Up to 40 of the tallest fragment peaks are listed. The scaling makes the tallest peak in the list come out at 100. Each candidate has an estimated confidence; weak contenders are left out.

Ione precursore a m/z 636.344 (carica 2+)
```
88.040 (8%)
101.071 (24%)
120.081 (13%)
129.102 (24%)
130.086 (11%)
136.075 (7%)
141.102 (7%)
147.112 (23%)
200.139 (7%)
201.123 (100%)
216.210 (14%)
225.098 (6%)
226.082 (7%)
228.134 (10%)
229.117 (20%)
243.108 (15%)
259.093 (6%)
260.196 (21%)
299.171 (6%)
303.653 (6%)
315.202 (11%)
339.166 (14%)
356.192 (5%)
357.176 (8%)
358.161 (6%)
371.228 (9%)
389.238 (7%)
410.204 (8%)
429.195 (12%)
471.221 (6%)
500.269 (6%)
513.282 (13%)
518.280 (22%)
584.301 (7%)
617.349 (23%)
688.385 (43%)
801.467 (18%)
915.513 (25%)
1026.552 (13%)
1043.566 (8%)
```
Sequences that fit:
1. DIQNLAVEEIK (0.99)
Mods: none | Calculated mass: 1270.6769 Da | Explained intensity: 87% | Bond coverage: 9 of 10 | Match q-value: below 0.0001 | Protein: Phosphate-specific transport system accessory protein PhoU (phoU, A0AAX1K416) | Residues: 163-173 | Neutral mass: 1270.673 Da | Residues the ladder does not order: D1-I2
Assigned peaks: 201.123 -> a2 | 688.385 -> y6 | 915.513 -> y8 | 129.102 -> y1-H2O | 101.071 -> Imm-Q | 617.349 -> y5 | 147.112 -> y1 | 518.280 -> y4 | 260.196 -> y2 | 229.117 -> b2 | 801.467 -> y7 | 243.108 -> internal QN | 339.166 -> b3-H2O | 513.282 -> y9-H2O 2+ | 1026.552 -> y9-NH3 | 429.195 -> internal AVEE | 130.086 -> y1-NH3 | 228.134 -> internal NL | 371.228 -> y3-H2O | 357.176 -> b3 | 1043.566 -> y9 | 88.040 -> a1 | 200.139 -> internal NL-CO | 389.238 -> y3 | 584.301 -> b5 | 259.093 -> internal EE | 299.171 -> internal NLA | 358.161 -> internal VEE | 471.221 -> b4 | 500.269 -> y4-H2O | 356.192 -> internal IQN

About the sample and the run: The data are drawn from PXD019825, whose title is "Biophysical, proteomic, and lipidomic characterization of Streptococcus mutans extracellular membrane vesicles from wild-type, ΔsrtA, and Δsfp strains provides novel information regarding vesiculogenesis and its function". The sample was obtained from Streptococcus mutans serotype C. Recorded for this sample: material: cytoplasmic membrane; medium: Terleckyj defined medium; genotype: wild type. Digestion of the proteins employed trypsin. Instrument for these spectra: Q Exactive HF.